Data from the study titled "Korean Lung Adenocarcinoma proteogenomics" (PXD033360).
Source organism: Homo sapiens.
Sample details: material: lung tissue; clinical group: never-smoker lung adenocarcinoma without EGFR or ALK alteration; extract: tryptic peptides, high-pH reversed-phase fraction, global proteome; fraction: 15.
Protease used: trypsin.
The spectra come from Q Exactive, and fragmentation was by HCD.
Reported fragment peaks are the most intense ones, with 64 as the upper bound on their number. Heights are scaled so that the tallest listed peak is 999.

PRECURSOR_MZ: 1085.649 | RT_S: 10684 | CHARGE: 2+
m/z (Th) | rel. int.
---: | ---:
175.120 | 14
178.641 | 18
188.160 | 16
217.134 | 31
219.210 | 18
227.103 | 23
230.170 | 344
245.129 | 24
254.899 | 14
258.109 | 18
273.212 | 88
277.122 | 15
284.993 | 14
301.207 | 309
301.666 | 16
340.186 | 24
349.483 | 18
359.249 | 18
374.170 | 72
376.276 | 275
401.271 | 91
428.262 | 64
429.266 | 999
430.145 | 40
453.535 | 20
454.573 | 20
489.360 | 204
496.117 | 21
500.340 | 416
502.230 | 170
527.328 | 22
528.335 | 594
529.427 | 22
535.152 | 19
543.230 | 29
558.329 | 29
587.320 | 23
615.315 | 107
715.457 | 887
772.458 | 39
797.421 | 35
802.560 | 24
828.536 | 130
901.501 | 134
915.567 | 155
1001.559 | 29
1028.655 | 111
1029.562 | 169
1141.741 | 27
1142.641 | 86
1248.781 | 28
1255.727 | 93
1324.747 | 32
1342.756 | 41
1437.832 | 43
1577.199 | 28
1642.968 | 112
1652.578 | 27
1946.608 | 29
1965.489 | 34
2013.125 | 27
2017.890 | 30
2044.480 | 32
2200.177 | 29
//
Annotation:
376.276 y1 +K[TMT6plex]
489.360 y2 +L
715.457 y4 +PE
828.536 y5 +L
915.567 y6 +S
1028.655 y7 +L
1141.741 y8 +I
1642.968 y12
301.207 b1 +[TMT6plex]-A
429.266 b2 +Q
528.335 b3 +V
772.458 b5 +PF
901.501 b6 +E
1029.562 b7 +Q
1142.641 b8 +I
1255.727 b9 +L
1342.756 b10 +S
359.249 y1-NH3
1324.747 b10-H2O
1437.832 b11-H2O
273.212 a1
401.271 a2
500.340 a3
1001.559 a7
217.134 int PF-CO
227.103 int PE
245.129 int PF
258.109 int EQ
340.186 int LPE
374.170 int PFE
502.230 int PFEQ
615.315 int PFEQI
230.170 intact tag
Candidates, best first:
* [TMT6plex]-AQVPFEQILSLPELK[TMT6plex], 0.99
PTMs: a TMT 6/10/11-plex tag on the N-terminus and a TMT 6/10/11-plex tag on K15 | Matched intensity: 88% | Bonds covered: 12 of 14 | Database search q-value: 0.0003 | From protein: Calcium and integrin-binding protein 1 (CIB1, Q99828) | Order not shown by the fragments: P4-F5, P12-E13